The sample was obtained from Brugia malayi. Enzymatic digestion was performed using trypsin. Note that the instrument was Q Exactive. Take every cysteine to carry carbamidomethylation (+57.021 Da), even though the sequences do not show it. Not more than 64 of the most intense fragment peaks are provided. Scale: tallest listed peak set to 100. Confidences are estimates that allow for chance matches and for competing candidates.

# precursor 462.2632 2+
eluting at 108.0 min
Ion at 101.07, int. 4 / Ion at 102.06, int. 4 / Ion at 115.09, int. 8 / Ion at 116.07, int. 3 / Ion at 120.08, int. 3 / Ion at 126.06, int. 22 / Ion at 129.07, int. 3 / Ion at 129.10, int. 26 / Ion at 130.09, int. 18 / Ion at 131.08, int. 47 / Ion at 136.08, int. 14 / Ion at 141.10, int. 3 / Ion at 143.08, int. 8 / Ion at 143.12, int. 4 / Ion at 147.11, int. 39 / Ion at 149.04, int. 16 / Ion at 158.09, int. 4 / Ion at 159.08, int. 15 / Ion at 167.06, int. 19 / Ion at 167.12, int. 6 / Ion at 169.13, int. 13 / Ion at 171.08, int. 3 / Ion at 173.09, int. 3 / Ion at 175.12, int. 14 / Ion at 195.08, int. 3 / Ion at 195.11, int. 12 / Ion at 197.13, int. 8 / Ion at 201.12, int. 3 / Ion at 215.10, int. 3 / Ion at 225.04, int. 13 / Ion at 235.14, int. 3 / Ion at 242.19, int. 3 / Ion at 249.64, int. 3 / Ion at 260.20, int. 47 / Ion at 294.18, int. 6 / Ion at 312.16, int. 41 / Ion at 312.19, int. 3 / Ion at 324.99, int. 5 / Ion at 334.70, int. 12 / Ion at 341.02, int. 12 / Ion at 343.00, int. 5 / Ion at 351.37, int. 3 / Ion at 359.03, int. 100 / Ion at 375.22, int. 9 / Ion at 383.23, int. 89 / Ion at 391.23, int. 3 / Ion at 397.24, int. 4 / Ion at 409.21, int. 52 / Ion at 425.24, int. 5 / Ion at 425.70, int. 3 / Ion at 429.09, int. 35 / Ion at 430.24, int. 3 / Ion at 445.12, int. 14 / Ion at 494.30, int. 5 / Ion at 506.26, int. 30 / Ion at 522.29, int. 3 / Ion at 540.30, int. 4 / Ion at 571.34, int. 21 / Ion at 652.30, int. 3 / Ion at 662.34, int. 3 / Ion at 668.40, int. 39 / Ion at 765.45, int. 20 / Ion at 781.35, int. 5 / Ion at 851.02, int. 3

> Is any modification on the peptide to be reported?
No modifications to list.

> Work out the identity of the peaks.
147.11	y1 +K
260.20	y2 +I
375.22	y3 +D
571.34	y5 +PV
668.40	y6 +P
334.70	y6(2+)
765.45	y7 +P
383.23	y7(2+)
159.08	b2 +SA
129.10	y1-18
130.09	y1-17
242.19	y2-18
131.08	a2
294.18	PPV internal
312.16	PVD internal
391.23	PPPV internal
409.21	PPVD internal
425.24	PVDI internal
506.26	PPPVD internal
522.29	PPVDI internal

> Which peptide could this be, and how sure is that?
SAPPPVDIK
Match confidence: 0.99
Alternative assignments: none

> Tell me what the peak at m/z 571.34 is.
You are looking at y5 at m/z 571.34, which corresponds to the last 5 residues (PVDIK), charge 1+.

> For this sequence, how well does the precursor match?
With a calculated m/z of 462.2635, the error comes to -0.6 ppm.

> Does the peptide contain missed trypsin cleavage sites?
None were missed.

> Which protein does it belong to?
Uncharacterized protein (Bma-clik-1, A0A7I4NMH9), residues 51 to 59 (shared; other genes: 1).